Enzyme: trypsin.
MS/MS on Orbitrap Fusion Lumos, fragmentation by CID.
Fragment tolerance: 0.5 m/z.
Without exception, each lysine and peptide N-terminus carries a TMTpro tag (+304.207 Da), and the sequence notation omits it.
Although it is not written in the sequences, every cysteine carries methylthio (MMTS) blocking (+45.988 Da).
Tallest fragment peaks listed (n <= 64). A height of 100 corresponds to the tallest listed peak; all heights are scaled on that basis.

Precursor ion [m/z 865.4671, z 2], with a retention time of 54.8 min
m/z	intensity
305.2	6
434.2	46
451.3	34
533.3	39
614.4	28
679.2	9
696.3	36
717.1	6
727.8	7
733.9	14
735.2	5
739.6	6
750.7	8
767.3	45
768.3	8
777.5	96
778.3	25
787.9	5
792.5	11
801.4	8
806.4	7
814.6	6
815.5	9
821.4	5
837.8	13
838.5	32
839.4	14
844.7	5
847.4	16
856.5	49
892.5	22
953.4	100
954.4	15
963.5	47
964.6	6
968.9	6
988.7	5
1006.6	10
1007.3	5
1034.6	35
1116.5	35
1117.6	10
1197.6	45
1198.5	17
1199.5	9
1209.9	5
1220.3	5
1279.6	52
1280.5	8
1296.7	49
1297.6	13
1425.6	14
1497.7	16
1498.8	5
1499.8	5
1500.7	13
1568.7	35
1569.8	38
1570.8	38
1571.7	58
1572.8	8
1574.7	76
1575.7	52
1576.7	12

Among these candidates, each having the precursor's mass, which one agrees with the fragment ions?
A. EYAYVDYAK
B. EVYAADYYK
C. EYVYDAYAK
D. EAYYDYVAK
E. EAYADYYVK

B

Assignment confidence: confident, 99%
Marked peaks: y(1) (451.3); y(2) (614.4); y(3) (777.5); y(4) (892.5); y(5) (963.5); y(6) (1034.6); y(7) (1197.6); y(8) (1296.7); b(1) (434.2); b(2) (533.3); b(3) (696.3); b(4) (767.3); b(5) (838.5); b(6) (953.4); b(7) (1116.5); b(8) (1279.6); b(5)-NH3 (821.4); prec-H2O 2+ (856.5); b(4) isotope (768.3); y(3) isotope (778.3); b(5) isotope (839.4); b(6) isotope (954.4); y(5) isotope (964.6); b(7) isotope (1117.6); y(7) isotope (1198.5); b(8) isotope (1280.5); y(8) isotope (1297.6)